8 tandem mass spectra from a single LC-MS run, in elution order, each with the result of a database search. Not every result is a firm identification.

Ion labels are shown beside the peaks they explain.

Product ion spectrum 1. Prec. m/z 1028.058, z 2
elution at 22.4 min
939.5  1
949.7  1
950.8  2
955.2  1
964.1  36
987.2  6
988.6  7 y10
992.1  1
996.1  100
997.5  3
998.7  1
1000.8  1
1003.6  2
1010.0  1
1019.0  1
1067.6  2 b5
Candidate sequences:
- (tmt)-K(tmt)M(ox)M(ox)ADEALGSGLVSR (about even, 60%)
Observed mass: 2054.101 Da

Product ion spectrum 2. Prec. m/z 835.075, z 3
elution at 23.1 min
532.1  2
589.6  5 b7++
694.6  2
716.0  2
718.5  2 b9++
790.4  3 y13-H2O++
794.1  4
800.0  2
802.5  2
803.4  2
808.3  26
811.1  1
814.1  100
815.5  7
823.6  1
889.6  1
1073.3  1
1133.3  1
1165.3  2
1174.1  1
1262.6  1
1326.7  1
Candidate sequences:
- (tmt)-EFRPFRDEENVGAM(ox)NQYR (highly likely, 90%)
Explained intensity: 6%; Observed mass: 2502.203 Da; Order not shown by the fragments: E1-D7, N10-R18

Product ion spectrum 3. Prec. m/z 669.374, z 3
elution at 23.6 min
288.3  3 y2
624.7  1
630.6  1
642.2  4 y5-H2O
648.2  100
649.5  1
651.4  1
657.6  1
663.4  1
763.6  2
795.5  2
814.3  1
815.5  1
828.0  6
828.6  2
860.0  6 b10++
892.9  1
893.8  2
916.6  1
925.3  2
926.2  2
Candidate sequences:
- (tmt)-M(ox)K(tmt)LLQEENEELR (highly likely, 90%)
Explained intensity: 9%; Observed mass: 2005.100 Da; Order not shown by the fragments: M1-E10, L11-R12

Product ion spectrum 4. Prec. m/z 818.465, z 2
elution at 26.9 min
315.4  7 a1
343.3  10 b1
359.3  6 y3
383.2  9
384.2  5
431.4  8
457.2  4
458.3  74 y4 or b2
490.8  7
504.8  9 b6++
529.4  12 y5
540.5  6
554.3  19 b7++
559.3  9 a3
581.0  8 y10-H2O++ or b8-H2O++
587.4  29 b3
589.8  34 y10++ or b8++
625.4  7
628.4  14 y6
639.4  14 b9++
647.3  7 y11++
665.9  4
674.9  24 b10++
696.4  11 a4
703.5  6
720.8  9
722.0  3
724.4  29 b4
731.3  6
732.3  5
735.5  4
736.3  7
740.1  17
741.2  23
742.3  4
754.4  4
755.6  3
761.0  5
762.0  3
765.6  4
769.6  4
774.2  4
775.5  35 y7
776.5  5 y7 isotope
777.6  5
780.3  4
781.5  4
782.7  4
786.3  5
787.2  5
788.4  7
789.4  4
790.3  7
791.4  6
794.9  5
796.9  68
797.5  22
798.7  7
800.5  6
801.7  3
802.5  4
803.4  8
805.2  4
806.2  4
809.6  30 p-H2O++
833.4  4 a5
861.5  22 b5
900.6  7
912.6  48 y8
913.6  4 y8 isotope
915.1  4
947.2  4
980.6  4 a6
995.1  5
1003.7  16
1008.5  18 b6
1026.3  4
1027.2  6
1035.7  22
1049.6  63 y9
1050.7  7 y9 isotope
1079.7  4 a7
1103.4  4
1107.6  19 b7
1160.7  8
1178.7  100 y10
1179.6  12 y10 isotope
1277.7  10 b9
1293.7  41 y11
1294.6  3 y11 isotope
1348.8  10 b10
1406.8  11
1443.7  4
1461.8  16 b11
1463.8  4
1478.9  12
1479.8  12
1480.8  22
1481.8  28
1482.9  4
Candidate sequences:
- (tmt)-IDEHHFVAVALR (almost certain, 99%)
Explained intensity: 60%; Observed mass: 1634.915 Da; Order not shown by the fragments: A8-V9

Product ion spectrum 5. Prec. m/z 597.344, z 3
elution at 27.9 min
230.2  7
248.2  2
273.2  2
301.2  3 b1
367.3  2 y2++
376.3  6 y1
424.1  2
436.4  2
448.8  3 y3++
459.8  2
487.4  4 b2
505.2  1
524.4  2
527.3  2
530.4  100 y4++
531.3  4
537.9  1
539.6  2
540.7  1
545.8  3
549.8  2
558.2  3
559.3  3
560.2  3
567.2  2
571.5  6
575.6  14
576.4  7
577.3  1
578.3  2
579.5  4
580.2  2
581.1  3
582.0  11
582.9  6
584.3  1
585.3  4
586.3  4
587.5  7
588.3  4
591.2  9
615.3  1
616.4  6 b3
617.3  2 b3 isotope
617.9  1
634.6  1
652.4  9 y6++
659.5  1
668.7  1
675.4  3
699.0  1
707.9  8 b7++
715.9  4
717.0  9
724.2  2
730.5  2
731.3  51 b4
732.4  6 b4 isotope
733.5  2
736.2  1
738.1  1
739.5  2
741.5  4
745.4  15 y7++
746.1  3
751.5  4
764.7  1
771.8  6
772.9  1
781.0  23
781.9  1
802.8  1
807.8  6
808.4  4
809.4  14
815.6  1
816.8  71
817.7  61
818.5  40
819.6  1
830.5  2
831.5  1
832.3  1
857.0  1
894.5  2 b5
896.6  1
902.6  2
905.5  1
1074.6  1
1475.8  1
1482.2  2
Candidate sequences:
- (tmt)-AWEDYYK(tmt)K(tmt) (almost certain, 99%)
Explained intensity: 34%; Observed mass: 1789.010 Da; Order not shown by the fragments: none

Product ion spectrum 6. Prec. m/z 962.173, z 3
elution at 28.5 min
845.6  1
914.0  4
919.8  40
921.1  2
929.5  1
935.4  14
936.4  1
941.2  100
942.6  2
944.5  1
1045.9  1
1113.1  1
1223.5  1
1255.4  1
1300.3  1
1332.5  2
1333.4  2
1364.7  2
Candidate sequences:
- (tmt)-STNEAM(ox)EWM(ox)NNK(tmt)LNLQNK(tmt) (about even, 60%)
Observed mass: 2883.497 Da

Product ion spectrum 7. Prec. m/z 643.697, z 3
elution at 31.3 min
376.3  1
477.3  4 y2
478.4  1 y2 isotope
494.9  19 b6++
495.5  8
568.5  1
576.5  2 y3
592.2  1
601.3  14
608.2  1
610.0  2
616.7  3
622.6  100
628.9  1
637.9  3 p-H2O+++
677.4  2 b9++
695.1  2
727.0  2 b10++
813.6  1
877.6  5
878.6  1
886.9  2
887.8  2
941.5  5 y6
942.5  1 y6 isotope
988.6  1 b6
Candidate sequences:
- (tmt)-RLNIFDM(ox)M(ox)AVTK(tmt) (highly likely, 90%)
Explained intensity: 22%; Observed mass: 1928.069 Da; Order not shown by the fragments: R1-D6, M7-A9, T11-K12

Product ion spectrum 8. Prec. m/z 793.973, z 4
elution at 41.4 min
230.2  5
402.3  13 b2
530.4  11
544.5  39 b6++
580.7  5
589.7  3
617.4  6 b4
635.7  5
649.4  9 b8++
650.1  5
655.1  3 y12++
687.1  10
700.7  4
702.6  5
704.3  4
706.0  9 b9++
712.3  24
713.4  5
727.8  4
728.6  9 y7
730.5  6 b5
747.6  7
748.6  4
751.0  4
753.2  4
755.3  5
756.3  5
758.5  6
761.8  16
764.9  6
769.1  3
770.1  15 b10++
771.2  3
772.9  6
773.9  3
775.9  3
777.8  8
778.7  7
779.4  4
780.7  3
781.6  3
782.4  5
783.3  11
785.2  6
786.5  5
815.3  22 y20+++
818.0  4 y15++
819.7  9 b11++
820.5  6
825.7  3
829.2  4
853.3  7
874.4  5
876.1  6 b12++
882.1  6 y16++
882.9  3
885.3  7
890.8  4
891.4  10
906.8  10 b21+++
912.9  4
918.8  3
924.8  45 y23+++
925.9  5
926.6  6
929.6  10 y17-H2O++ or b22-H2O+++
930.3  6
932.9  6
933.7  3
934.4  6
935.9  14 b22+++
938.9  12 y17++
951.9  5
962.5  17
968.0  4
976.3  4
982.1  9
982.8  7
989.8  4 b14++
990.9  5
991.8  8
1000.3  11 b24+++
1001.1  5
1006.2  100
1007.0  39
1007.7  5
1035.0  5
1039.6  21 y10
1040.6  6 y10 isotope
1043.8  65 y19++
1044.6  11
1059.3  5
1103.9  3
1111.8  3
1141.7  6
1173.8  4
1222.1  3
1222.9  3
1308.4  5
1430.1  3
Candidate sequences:
- (tmt)-GDTNIK(tmt)PILQVINIRPITTGNSPPR (almost certain, 99%)
Explained intensity: 38%; Observed mass: 3171.863 Da; Order not shown by the fragments: G1-D2, T3-N4, P7-I8, P16-T18, T19-N21

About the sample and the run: Sample origin: Homo sapiens. The protease used was trypsin. The measurements used Orbitrap Fusion Lumos as the mass spectrometer and CID for fragmentation. Low-resolution MS/MS; allow 0.5 m/z on fragment masses.